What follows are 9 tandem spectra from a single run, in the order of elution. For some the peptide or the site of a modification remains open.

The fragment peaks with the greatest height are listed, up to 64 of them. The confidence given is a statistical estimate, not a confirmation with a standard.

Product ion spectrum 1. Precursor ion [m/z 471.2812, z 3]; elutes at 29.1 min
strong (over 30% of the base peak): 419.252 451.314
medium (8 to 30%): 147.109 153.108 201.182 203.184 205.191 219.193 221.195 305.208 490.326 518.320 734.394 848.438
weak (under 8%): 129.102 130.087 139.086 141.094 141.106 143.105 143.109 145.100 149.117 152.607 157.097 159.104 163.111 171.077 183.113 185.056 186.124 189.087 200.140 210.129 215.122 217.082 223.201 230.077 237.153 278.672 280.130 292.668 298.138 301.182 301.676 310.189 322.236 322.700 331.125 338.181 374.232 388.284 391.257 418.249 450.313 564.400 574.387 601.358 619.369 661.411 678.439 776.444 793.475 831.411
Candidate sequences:
1. (itraq8)-NVTN(deam)NLK(itraq8) | 0.99
Theoretical neutral mass: 1410.8292 Da
Precursor mass error: -5.3 ppm
Bond coverage: 6 of 6
Observed mass: 1410.822 Da
Order not fixed by the main ion series: none
What each peak is: 189.09 is internal-TN(deam)-CO, 217.08 is internal-TN(deam), 230.08 is internal-N(deam)N, 305.21 is cleaved tag, 331.13 is internal-TN(deam)N, 391.26 is a1, 419.25 is b1, 451.31 is y1, 490.33 is a2, 518.32 is b2, 564.40 is y2, 601.36 is b3-H2O, 619.37 is b3, 661.41 is y3-NH3, 678.44 is y3, 734.39 is b4, 776.44 is y4-NH3, 793.48 is y4, 831.41 is b5-NH3, 848.44 is b5

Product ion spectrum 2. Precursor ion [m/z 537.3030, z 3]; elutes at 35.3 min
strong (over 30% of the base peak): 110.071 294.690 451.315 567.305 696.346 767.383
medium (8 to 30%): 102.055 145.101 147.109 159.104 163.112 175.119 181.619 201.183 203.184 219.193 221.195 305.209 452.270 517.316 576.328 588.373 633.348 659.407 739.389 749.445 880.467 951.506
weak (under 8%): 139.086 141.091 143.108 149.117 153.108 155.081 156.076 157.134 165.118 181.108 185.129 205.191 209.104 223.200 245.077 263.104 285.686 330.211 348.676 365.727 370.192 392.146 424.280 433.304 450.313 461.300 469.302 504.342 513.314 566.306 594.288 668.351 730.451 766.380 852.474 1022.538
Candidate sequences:
1. (itraq8)-FDEALAAHK(itraq8) | 0.90
Theoretical neutral mass: 1608.9085 Da
Precursor mass error: -13.2 ppm
Bond coverage: 7 of 8
Observed mass: 1608.887 Da
Order not fixed by the main ion series: F1-D2
What each peak is: 102.06 is imm E, 110.07 is imm H, 157.13 is internal-AL-CO, 181.11 is internal-AH-CO, 185.13 is internal-AL, 209.10 is internal-AH, 245.08 is internal-DE, 294.69 is y2^2+, 305.21 is cleaved tag, 330.21 is y3^2+, 365.73 is y4^2+, 424.28 is a1, 433.30 is y1-H2O, 451.32 is y1, 567.31 is b2, 588.37 is y2, 659.41 is y3, 668.35 is a3, 696.35 is b3, 730.45 is y4, 739.39 is a4, 767.38 is b4, 852.47 is a5, 880.47 is b5, 951.51 is b6, 1022.54 is b7

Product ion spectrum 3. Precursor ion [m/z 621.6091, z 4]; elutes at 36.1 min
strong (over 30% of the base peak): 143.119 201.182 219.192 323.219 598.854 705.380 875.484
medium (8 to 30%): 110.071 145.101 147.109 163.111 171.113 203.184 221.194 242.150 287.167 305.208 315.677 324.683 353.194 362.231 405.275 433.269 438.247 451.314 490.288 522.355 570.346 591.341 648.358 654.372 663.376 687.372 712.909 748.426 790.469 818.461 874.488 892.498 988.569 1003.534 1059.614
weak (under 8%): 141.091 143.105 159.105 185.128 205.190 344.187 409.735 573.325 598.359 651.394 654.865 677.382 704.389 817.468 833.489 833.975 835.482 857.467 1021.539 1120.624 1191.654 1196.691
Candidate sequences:
1. (itraq8)-QGGASIQIHPLAFQTLTQLR | 0.20
2. (itraq8)-QSILNRHWRIHTGEK(itraq8) | 0.10
The evidence is split between these peptides.
Observed mass: 2482.407 Da
What each peak is (first sequence): 110.07 is imm H, 405.28 is a1, 433.27 is b1, 490.29 is b2, 687.37 is b5-H2O, 704.39 is y12-NH3^2+, 705.38 is b5, 712.91 is y12^2+, 790.47 is a6, 818.46 is b6, 833.49 is y14^2+, 988.57 is y8-H2O, 1059.61 is b8, 1196.69 is b9

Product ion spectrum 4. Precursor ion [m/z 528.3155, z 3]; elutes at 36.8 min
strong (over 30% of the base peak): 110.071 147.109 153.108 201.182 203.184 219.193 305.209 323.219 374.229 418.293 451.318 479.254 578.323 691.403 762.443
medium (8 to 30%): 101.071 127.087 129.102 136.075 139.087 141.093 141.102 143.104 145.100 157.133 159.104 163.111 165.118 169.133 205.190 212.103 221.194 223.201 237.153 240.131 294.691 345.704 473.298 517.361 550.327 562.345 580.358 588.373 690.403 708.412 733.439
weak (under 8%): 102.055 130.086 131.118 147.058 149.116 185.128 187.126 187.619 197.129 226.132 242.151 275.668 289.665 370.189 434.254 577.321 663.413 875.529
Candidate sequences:
1. (itraq8)-C(pam)VIALQEK(itraq8) | 0.75
Observed mass: 1581.925 Da
What each peak is: 101.07 is imm Q, 102.06 is imm E, 305.21 is cleaved tag, 345.70 is y3-H2O^2+, 451.32 is y1, 479.25 is b1, 550.33 is a2, 562.35 is y2-H2O, 578.32 is b2, 580.36 is y2, 663.41 is a3, 690.40 is y3-H2O, 691.40 is b3, 708.41 is y3, 762.44 is b4, 875.53 is b5

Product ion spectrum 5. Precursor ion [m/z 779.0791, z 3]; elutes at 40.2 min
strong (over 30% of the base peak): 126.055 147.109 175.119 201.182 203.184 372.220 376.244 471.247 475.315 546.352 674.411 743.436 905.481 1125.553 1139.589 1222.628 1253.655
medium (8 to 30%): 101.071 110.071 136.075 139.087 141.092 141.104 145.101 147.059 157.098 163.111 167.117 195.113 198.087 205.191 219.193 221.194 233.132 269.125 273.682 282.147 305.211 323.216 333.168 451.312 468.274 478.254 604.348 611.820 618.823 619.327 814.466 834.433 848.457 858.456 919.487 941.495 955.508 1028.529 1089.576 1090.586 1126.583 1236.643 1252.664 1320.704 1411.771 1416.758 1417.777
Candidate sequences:
1. (itraq8)-AVAQC(cam)APPPPSPPC(cam)AE(me)LVR | 0.80
Observed mass: 2334.215 Da
What each peak is: 101.07 is imm Q, 175.12 is y1, 282.15 is internal-PPS, 305.21 is cleaved tag, 376.24 is b1, 475.32 is b2, 478.25 is y8^2+, 546.35 is b3, 618.82 is y11^2+, 619.33 is y11^2+ M+1, 674.41 is b4, 834.43 is b5, 858.46 is y7, 905.48 is b6, 955.51 is y8, 1139.59 is y10, 1236.64 is y11

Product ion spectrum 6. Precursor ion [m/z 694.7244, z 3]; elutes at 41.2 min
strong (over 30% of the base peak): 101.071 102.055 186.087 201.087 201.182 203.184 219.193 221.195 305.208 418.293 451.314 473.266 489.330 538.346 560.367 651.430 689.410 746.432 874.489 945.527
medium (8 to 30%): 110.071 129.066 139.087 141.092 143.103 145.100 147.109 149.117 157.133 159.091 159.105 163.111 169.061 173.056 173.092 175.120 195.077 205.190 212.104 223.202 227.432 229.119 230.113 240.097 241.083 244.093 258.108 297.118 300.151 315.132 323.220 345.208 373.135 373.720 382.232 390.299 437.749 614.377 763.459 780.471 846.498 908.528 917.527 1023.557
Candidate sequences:
1. (itraq8)-LAAEGQAIDGAELSK(itraq8) isolated at M+1 | 0.99
Theoretical neutral mass: 2080.1626 Da
Bond coverage: 13 of 14
Observed mass: 2081.151 Da (M+1 peak)
Order not fixed by the main ion series: G10-A11
What each peak is: 101.07 is imm Q, 102.06 is imm E, 129.07 is internal-GA, 173.06 is internal-DG, 173.09 is internal-AE-CO, 186.09 is internal-GQ, 201.09 is internal-AE, 229.12 is internal-ID, 240.10 is internal-AEG-H2O, 244.09 is internal-DGA, 258.11 is internal-AEG, 300.15 is internal-AID, 305.21 is cleaved tag, 373.14 is internal-DGAE, 390.30 is a1, 418.29 is b1, 451.31 is y1, 489.33 is b2, 538.35 is y2, 560.37 is b3, 651.43 is y3, 689.41 is b4, 746.43 is b5, 780.47 is y4, 846.50 is a6, 874.49 is b6, 908.53 is y6, 917.53 is a7, 945.53 is b7, 1023.56 is y7

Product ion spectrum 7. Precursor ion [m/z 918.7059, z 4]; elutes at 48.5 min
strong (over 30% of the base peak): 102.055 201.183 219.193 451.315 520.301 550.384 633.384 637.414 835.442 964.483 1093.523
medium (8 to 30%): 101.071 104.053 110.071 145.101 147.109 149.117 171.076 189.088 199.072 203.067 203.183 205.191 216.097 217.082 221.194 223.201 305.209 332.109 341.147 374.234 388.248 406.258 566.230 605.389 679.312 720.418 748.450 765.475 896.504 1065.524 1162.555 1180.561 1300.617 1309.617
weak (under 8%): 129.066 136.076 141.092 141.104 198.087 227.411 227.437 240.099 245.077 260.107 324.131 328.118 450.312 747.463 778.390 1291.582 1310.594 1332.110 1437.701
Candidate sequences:
1. (itraq8)-TNISDEESEQATEM(ox)LVHNAQNLMQSVK(itraq8) isolated at M+1 | 0.50
2. (itraq8)-TNISDEESEQATEM(ox)LVHNAQN(deam)LMQSVK(itraq8) | 0.15
3. (itraq8)-TNISDEESEQATEM(ox)LVHN(deam)AQNLMQSVK(itraq8) | 0.15
Observed mass: 3670.794 Da (M+1 peak)
What each peak is (first sequence): 101.07 is imm Q, 102.06 is imm E, 104.05 is imm M, 110.07 is imm H, 189.09 is internal-ES-CO, 198.09 is internal-QS-H2O, 199.07 is internal-ES-H2O, 203.07 is internal-SD, 216.10 is internal-QS, 217.08 is internal-ES, 245.08 is internal-DE, 260.11 is internal-MQ, 305.21 is cleaved tag, 332.11 is internal-SDE, 374.23 is y4-H2O^2+, 406.26 is b1, 451.32 is y1, 520.30 is b2, 550.38 is y2, 605.39 is a3, 633.38 is b3, 637.41 is y3, 720.42 is b4, 747.46 is y4-H2O, 748.45 is y4-NH3, 765.48 is y4, 835.44 is b5, 896.50 is y5, 964.48 is b6, 1065.52 is a7, 1093.52 is b7, 1162.56 is b8-H2O, 1180.56 is b8, 1291.58 is b9-H2O

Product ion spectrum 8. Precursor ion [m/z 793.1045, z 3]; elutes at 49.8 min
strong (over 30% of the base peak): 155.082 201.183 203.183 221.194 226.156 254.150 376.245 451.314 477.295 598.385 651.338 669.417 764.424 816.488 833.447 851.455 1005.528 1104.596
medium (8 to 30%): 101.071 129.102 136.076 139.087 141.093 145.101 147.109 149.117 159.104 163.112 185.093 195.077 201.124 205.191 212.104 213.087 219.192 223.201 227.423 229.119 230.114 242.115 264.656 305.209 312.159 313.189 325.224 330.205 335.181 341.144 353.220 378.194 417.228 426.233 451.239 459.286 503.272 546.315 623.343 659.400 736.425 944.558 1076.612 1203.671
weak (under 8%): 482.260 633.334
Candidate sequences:
1. (itraq8)-ATC(pam)ISPGVVETQFAFK(itraq8) | 0.90
Theoretical neutral mass: 2376.2973 Da
Precursor mass error: -2.4 ppm
Bond coverage: 13 of 15
Protein match: Dehydrogenase/reductase SDR family member 11 (DHRS11, A0A8C2RT50)
Organism: Capra hircus
Observed mass: 2376.292 Da
Order not fixed by the main ion series: P6-G7, E10-T11
What each peak is: 101.07 is imm Q, 155.08 is internal-PG, 185.09 is internal-SP, 201.12 is internal-IS, 212.10 is internal-TQ-H2O, 229.12 is internal-VE, 230.11 is internal-TQ, 242.12 is internal-SPG, 254.15 is internal-PGV, 305.21 is cleaved tag, 376.25 is b1, 451.31 is y1, 459.29 is b2-H2O, 477.30 is b2, 482.26 is internal-PGVVE, 598.39 is y2, 623.34 is a3, 633.33 is b3-H2O, 651.34 is b3, 669.42 is y3, 736.43 is a4, 764.42 is b4, 816.49 is y4, 833.45 is b5-H2O, 851.46 is b5, 944.56 is y5, 1005.53 is b7, 1104.60 is b8, 1203.67 is b9

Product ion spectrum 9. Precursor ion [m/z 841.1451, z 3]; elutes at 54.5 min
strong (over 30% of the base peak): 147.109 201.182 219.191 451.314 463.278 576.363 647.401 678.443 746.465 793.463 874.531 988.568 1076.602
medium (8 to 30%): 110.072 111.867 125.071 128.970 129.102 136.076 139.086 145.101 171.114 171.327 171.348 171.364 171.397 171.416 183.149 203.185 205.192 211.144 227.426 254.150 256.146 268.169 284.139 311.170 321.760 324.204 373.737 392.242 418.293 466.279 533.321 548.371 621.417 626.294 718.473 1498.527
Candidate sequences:
1. (itraq8)-SAIAVQGGLTELPWDGGLK(itraq8) isolated at M+1 | 0.99
Theoretical neutral mass: 2519.4209 Da
Bond coverage: 12 of 18
Observed mass: 2520.413 Da (M+1 peak)
Order not fixed by the main ion series: L9-L12, P13-W14, G17-L18
What each peak is: 183.15 is internal-LP-CO, 211.14 is internal-LP, 284.14 is internal-PW, 392.24 is b1, 451.31 is y1, 463.28 is b2, 548.37 is a3, 576.36 is b3, 621.42 is y3, 647.40 is b4, 678.44 is y4, 718.47 is a5, 746.47 is b5, 793.46 is y5, 874.53 is b6, 988.57 is b8, 1076.60 is y7

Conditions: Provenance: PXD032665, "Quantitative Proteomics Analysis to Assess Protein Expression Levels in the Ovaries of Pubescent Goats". The biological material was derived from Capra hircus. The study compares ovarian protein abundance between prepubertal and pubertal goats of an indigenous breed to find proteins linked to puberty onset. Left ovaries from three prepubertal and three pubertal goats were labelled with iTRAQ, pooled and analysed together by LC-MS/MS. The digestion used trypsin. Instrument of acquisition: Q Exactive HF.